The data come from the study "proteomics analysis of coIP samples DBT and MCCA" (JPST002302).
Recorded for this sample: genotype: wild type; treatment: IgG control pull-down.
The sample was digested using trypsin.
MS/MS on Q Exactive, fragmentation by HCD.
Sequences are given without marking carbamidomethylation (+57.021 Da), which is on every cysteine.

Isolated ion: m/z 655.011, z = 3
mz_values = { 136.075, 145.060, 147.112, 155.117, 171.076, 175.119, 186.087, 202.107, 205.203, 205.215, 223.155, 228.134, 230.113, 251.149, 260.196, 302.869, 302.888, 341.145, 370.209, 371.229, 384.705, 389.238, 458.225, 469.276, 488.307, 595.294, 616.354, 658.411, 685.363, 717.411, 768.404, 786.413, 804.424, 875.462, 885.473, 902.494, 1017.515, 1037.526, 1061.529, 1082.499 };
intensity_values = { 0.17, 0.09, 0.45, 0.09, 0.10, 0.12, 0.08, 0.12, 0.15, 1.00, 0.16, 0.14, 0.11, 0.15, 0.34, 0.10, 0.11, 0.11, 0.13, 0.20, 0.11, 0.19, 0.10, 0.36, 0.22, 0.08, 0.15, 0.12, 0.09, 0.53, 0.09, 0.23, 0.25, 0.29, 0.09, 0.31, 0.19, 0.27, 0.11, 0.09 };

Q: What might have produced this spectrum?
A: {"[Delta:H(2)C(2)]-KSQVFSTAADGQTQVEIK": 0.90}

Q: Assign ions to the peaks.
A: y(1) = 147.112; b(1) = 155.117; int. GQ = 186.087; int. QV = 228.134; int. QT = 230.113; y(2) = 260.196; b(3) = 370.209; y(3)-H2O = 371.229; y(3) = 389.238; int. TQVE = 458.225; b(4) = 469.276; y(4) = 488.307; b(6)-H2O = 685.363; y(6) = 717.411; b(7)-H2O = 786.413; b(7) = 804.424; b(8) = 875.462; y(8)-NH3 = 885.473; y(8) = 902.494; y(9) = 1017.515; b(10) = 1061.529

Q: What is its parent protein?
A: Stress-70 protein, mitochondrial (Hspa9, P38647), residues 468 to 485.

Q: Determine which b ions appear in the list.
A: b1, b3, b4, b7, b8 and b10.